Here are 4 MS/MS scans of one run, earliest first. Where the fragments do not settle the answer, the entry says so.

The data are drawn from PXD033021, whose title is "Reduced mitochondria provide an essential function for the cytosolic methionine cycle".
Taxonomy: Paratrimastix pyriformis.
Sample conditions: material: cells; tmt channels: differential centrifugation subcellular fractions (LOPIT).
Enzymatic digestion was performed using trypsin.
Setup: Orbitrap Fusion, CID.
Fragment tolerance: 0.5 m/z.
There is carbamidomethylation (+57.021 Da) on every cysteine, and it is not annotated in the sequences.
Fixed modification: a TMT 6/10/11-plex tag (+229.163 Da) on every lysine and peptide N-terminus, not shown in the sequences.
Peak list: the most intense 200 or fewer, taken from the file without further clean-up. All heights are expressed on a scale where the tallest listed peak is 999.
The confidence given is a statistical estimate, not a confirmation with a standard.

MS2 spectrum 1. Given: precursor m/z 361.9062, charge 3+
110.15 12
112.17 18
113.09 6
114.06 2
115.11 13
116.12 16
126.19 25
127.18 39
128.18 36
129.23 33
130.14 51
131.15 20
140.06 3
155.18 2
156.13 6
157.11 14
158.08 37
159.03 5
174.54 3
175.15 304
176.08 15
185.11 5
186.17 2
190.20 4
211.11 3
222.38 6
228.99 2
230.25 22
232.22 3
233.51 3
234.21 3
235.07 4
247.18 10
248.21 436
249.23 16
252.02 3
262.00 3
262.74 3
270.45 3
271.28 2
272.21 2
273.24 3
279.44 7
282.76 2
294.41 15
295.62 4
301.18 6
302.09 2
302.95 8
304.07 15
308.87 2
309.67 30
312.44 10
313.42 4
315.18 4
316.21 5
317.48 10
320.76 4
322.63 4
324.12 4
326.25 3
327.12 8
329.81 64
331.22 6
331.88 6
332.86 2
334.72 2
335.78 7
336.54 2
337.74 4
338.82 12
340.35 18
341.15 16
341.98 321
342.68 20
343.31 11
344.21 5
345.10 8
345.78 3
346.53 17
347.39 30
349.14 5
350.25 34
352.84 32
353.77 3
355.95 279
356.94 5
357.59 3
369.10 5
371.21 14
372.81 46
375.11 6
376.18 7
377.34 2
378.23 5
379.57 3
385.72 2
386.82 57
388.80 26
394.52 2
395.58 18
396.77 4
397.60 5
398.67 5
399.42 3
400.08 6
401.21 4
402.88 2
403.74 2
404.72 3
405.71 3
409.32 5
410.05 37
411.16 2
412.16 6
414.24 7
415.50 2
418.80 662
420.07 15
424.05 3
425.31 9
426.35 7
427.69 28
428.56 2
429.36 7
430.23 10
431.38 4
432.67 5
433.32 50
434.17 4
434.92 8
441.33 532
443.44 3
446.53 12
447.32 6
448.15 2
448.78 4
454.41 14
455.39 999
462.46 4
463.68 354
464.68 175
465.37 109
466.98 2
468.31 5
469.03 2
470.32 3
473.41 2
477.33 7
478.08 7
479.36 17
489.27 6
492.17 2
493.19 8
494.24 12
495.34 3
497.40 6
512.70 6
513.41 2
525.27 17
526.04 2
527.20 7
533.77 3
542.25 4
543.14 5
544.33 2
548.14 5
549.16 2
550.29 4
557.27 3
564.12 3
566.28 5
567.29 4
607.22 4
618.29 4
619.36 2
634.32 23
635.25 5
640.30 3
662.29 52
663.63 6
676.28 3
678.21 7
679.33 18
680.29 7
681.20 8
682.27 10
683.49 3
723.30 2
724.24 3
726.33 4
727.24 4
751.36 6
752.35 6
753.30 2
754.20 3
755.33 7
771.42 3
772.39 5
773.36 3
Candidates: unknown

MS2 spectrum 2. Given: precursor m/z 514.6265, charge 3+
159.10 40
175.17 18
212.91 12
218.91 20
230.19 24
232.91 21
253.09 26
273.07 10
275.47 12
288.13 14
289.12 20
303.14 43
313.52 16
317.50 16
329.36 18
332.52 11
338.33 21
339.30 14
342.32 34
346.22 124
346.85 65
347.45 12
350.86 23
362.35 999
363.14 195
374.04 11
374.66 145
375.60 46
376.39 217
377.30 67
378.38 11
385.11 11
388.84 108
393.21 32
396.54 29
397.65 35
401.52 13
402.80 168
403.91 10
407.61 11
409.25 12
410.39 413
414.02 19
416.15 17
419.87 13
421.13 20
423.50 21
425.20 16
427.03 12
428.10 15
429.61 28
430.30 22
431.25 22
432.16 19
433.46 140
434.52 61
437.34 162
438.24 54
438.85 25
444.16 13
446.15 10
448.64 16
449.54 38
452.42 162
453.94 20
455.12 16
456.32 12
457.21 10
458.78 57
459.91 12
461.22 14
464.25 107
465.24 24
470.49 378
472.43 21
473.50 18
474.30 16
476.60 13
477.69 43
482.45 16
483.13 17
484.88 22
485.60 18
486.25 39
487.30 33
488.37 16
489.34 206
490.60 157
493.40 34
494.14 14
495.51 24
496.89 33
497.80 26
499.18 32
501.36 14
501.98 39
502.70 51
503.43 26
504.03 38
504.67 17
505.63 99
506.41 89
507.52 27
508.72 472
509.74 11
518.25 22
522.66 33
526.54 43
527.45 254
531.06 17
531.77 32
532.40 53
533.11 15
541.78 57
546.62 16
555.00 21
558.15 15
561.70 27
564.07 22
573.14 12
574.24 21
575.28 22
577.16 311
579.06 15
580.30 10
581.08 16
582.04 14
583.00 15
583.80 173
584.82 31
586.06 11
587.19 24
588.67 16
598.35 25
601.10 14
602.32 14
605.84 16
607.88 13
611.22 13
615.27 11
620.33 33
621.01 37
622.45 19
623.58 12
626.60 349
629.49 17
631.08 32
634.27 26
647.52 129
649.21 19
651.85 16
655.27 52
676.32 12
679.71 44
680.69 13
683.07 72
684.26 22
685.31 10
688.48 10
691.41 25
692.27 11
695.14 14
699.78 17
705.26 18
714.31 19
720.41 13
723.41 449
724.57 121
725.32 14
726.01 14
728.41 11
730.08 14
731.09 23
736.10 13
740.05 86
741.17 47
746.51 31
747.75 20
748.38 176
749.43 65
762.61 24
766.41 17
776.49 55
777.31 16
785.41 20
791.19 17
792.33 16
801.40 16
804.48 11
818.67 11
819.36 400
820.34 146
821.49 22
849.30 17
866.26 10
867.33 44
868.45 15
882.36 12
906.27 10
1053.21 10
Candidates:
1. FQEGGAPPLLGAR (95%)
Molecular formula: C67[13C]4H113N18[15N]O19 | Cleavages seen: 7 of 12
Peak annotations: 303.14 (y3) | 626.60 (y6) | 723.41 (y7) | 362.35 (y7^2) | 583.80 (y12^2) | 634.27 (b3) | 691.41 (b4) | 346.22 (b4^2) | 748.38 (b5) | 374.66 (b5^2) | 819.36 (b6) | 410.39 (b6^2) | 508.72 (precursor-18^3) | 692.27 (b4 13C) | 724.57 (y7 13C) | 749.43 (b5 13C) | 820.34 (b6 13C)

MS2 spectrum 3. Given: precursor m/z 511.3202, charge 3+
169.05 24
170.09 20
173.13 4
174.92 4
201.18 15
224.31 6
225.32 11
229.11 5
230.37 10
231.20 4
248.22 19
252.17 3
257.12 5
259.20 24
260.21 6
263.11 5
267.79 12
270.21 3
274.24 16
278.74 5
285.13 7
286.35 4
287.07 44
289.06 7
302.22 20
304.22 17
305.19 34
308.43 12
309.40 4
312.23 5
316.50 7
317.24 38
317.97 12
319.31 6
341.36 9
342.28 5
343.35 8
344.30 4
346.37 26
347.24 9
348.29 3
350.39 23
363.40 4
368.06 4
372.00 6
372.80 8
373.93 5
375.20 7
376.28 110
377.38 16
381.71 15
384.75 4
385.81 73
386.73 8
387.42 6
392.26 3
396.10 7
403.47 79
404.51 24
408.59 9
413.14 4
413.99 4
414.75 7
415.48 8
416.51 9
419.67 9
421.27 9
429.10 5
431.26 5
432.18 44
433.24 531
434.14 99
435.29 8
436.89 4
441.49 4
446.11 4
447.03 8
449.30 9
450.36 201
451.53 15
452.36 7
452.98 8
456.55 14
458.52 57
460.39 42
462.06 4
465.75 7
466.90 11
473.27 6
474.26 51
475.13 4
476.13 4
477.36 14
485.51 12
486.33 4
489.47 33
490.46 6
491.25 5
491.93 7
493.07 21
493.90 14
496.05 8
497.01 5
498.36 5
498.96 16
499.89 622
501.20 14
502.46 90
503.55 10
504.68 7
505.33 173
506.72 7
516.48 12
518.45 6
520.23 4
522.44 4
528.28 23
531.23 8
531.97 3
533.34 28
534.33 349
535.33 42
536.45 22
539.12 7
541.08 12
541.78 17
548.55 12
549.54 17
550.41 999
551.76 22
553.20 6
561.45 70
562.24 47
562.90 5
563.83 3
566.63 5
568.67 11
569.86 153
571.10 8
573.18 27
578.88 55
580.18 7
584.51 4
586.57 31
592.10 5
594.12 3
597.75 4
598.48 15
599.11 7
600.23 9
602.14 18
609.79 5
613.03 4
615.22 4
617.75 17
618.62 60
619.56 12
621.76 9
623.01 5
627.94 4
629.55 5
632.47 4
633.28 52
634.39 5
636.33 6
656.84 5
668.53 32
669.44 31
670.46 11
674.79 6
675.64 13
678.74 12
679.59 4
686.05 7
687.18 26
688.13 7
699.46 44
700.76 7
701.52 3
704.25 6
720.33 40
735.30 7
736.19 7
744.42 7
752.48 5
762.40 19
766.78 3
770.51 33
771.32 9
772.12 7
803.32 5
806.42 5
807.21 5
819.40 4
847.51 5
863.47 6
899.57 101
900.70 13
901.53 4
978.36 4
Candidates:
1. ALTAAELVTGK (45%)
Peak annotations: 376.28 (y1) | 433.24 (y2) | 534.33 (y3) | 317.24 (y4^2) | 899.57 (b7) | 450.36 (b7^2) | 499.89 (b8^2) | 550.41 (b9^2) | 578.88 (b10^2) | 569.86 (b10-18^2) | 505.33 (precursor-18^3) | 377.38 (y1 13C) | 434.14 (y2 13C) | 535.33 (y3 13C) | 900.70 (b7 13C)

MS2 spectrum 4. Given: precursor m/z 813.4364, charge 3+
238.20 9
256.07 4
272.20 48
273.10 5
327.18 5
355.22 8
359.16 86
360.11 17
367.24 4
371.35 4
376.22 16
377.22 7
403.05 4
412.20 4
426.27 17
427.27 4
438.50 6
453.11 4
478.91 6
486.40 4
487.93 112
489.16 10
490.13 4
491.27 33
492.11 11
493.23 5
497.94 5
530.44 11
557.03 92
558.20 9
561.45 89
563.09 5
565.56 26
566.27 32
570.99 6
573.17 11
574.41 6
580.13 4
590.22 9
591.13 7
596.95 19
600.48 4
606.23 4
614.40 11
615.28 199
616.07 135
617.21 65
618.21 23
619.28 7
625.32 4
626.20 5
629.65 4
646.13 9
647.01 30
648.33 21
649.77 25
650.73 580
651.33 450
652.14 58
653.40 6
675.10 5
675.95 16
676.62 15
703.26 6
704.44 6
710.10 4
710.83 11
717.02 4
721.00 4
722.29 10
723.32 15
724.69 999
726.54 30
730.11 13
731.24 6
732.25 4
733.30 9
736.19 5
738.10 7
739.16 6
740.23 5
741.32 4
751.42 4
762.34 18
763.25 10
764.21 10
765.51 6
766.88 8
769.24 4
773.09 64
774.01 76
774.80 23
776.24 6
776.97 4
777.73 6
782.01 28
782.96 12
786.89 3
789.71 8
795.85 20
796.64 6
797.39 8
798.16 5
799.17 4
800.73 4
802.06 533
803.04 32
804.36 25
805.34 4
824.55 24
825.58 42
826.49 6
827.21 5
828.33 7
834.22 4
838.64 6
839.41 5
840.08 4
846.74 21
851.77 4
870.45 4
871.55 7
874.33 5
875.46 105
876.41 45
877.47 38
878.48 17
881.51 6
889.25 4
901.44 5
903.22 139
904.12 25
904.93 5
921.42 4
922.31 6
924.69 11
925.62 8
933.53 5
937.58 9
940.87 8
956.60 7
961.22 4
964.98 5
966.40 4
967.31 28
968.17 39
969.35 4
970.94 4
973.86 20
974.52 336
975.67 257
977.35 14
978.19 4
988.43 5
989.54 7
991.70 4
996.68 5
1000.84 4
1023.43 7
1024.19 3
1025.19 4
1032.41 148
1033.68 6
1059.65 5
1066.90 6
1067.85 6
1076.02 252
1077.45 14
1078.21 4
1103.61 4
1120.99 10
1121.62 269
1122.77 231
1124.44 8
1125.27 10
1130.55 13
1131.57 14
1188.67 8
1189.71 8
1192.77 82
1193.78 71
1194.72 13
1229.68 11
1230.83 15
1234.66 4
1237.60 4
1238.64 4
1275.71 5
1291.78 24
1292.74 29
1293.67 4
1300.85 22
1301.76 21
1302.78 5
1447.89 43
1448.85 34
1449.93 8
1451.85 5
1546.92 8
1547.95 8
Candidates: no confident match